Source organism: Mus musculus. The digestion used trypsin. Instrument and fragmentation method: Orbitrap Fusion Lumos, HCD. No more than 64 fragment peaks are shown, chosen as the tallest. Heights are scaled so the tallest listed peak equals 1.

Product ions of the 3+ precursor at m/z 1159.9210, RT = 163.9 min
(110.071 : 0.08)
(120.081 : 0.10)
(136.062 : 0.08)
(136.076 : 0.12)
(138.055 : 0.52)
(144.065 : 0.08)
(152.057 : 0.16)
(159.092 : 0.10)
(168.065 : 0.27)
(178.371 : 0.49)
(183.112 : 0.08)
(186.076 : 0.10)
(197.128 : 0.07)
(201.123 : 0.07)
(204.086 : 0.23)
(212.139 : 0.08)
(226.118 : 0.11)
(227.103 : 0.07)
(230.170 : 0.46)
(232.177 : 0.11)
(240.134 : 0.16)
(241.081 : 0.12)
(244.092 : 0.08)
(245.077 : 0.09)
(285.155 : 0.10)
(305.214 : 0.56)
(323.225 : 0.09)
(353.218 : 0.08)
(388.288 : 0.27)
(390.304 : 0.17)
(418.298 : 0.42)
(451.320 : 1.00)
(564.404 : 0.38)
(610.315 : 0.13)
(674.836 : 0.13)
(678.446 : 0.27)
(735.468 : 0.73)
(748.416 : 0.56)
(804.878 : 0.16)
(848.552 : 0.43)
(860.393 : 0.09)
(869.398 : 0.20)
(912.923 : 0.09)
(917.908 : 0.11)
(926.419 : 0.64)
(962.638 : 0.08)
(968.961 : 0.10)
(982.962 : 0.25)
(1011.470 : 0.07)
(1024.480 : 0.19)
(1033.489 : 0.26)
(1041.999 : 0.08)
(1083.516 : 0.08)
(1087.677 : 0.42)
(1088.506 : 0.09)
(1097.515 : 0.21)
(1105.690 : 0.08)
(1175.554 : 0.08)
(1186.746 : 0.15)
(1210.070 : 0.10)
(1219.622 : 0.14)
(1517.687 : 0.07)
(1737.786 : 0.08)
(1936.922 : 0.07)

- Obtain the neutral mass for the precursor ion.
  Take the m/z, subtract 1.00728, multiply what remains by 3, and you get 3476.741 Da.

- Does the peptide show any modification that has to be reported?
  Yes. The peptide carries the following: a TMTpro tag on the N-terminus, phosphorylation on S19 and a TMTpro tag on K25.

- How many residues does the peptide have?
  It has 25 residues.

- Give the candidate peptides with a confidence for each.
  #1 [+304.2071]-ITNDAREDEMEENLTQVGS[+79.9663]ILGNLK[+304.2071], 99%

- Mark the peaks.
  244.092 -> internal EN, 245.077 -> internal ED, 285.155 -> internal QVG, 305.214 -> whole tag, 390.304 -> a(1), 418.298 -> b(1), 451.320 -> y(1), 564.404 -> y(2), 610.315 -> b(8)^2, 674.836 -> b(9)^2, 678.446 -> y(3), 735.468 -> y(4), 748.416 -> b(4), 804.878 -> b(11)^2, 848.552 -> y(5), 860.393 -> b(12)-18^2, 869.398 -> b(12)^2, 917.908 -> b(13)-17^2, 926.419 -> b(13)^2, 982.962 -> b(14)^2, 1024.480 -> b(15)-18^2, 1033.489 -> b(15)^2, 1087.677 -> y(8)-98, 1088.506 -> b(16)-18^2, 1097.515 -> b(16)^2, 1175.554 -> b(18)^2, 1186.746 -> y(9)-98, 1210.070 -> b(19)-98^2, 1219.622 -> b(8), 1737.786 -> b(12)